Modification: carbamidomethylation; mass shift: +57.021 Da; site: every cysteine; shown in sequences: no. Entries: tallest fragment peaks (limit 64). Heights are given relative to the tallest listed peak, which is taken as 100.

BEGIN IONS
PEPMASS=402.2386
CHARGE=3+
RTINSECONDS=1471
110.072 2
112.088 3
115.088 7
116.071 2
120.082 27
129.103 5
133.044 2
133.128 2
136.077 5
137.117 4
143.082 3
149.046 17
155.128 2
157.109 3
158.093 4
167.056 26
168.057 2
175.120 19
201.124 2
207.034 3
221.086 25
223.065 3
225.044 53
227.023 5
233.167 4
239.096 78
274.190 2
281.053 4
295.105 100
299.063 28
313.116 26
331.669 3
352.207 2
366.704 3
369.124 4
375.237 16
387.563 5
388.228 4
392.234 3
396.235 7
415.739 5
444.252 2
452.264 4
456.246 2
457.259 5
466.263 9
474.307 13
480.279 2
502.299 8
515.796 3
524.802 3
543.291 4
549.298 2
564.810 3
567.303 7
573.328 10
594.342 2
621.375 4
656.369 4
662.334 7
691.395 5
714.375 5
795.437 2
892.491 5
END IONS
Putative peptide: RRPSSFVTVR (very strong)
Modifications: none
Elemental formula: C52H89N19O14
Monoisotopic mass: 1203.6836 Da
Precursor error: +8.6 ppm
Explained intensity: 23%
Backbone bonds with an ion: 8 of 9
Source protein: Unconventional myosin-IXb (MYO9B, Q13459)
Residues: 2046-2055
Peak labels: immonium F = 120.082; y1 = 175.120; y3 = 375.237; y4 = 474.307; b8++ = 466.263; precursor-H2O+++ = 396.235; b5-NH3 = 567.303; y8 = 892.491; b6-NH3 = 714.375; b7++ = 415.739; b8-H2O++ = 457.259; y1-NH3 = 158.093; y5 = 621.375; b9++ = 515.796; immonium R-NH3 = 112.088; y9++ = 524.802; b2++ = 157.109; y2 = 274.190; b4-NH3 = 480.279; y7 = 795.437

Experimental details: The sample derives from Homo sapiens. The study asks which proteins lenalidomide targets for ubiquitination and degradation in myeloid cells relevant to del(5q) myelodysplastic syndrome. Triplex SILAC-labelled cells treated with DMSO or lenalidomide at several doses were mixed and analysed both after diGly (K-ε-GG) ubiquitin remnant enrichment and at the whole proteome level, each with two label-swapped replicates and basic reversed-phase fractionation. Recorded for this sample: extract: whole proteome; method: triplex SILAC (light/medium/heavy), basic reversed-phase fractionation, Q Exactive; silac mix: light DMSO, medium lenalidomide 1 uM, heavy lenalidomide 10 uM; fraction: 24. The peptides result from digestion with trypsin. Spectra were acquired by HCD fragmentation.